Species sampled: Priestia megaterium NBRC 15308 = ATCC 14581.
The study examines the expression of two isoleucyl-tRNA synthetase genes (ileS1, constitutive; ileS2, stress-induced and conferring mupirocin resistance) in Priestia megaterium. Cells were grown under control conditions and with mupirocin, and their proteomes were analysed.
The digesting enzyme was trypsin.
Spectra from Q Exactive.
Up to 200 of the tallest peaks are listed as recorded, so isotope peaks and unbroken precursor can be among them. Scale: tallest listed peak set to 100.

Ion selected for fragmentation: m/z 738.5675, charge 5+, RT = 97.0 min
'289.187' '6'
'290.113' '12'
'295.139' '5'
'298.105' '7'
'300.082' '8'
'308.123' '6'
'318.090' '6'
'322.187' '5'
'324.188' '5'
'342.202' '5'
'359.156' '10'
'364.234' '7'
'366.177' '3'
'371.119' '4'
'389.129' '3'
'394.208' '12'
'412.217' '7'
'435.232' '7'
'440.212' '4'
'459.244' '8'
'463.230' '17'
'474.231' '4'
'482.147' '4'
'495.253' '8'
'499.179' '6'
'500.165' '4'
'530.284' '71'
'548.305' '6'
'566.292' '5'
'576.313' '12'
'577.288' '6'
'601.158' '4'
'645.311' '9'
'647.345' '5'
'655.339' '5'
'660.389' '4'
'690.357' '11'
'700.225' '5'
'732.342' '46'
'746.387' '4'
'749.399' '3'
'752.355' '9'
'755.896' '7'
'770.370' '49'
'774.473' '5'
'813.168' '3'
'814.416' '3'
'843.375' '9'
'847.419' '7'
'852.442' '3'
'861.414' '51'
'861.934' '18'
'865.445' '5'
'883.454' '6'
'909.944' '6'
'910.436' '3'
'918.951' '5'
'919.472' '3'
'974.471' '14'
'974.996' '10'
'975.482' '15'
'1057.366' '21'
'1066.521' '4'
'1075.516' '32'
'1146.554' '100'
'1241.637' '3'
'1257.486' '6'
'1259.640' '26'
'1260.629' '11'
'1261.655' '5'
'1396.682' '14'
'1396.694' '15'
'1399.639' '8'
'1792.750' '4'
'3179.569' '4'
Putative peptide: GPGTVTAADIQADSDIEVLNPDLHIATLESDAHFR
Confidence: probable, 90%
PTMs: none; Chemical formula: C159H250N44O57; Precursor error: -0.1 ppm; Bonds covered: 16 of 34; Protein: DNA-directed RNA polymerase subunit alpha (rpoA, A0A0B6AEF3); Precursor neutral mass: 3687.801 Da; Residues whose order the peaks leave open: G1-V5, T6-A8, Q11-D15, I16-V18, L19-L23, L28-E29, F34-R35
Assignments:
m/z 1146.554: y10
m/z 530.284: y4
m/z 770.370: b9
m/z 732.342: y6
m/z 1075.516: y9
m/z 1259.640: y11
m/z 463.230: internal-PDLH
m/z 1396.694: y12
m/z 975.482: y8 13C
m/z 974.471: y8
m/z 394.208: b5-H2O
m/z 576.313: internal-PDLHI
m/z 359.156: internal-TAAD
m/z 974.996: y17(2+)
m/z 843.375: y7-H2O
m/z 752.355: b9-H2O
m/z 645.311: y5
m/z 1399.639: b15
m/z 495.253: b6-H2O
m/z 459.244: y3
m/z 300.082: internal-DSD-H2O
m/z 364.234: internal-LHI
m/z 412.217: b5
m/z 883.454: b10
m/z 318.090: internal-DSD
m/z 909.944: y16-NH3(2+)
m/z 342.202: internal-IEV
m/z 295.139: b4-H2O
m/z 322.187: y2
m/z 655.339: b8
m/z 566.292: b7-H2O
m/z 865.445: b10-H2O
m/z 746.387: y13-H2O(2+)
m/z 440.212: internal-LNPD
m/z 389.129: internal-ADSD
m/z 366.177: internal-DLH
m/z 1241.637: y11-H2O